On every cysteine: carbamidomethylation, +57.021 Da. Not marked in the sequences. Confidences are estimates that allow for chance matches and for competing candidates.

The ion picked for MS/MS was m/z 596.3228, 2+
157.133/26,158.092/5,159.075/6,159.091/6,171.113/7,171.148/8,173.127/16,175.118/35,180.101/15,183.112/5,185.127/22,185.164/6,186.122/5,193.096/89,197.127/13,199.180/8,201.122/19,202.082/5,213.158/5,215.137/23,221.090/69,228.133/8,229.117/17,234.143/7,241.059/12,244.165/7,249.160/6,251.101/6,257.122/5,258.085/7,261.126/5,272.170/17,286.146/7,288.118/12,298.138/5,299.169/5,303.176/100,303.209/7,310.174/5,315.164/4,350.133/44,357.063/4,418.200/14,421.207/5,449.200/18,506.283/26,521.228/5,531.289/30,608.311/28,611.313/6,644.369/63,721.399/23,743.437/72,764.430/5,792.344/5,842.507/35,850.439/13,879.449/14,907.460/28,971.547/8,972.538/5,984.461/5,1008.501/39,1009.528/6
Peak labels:
- 175.118: y1 +R
- 303.176: y2 +Q
- 418.200: y3 +D
- 531.289: y4 +I
- 644.369: y5 +L
- 743.437: y6 +V
- 842.507: y7 +V
- 971.547: y8 +E
- 221.090: b2 +GY
- 350.133: b3 +E
- 449.200: b4 +V
- 158.092: y1-NH3
- 286.146: y2-NH3
- 193.096: a2
- 421.207: a4
- 185.164: int. VL-CO
- 201.122: int. EV-CO
- 213.158: int. VL
- 229.117: int. EV
Shortlist:
* GYEVVLIDQR | 0.99
PTMs: none | Precursor mass error: +1.3 ppm | Explained intensity: 56% | Bonds covered: 8 of 9 | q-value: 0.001 | Residues whose order the peaks leave open: G1-Y2

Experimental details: Cleavage enzyme: trypsin. Acquisition instrument: Q Exactive.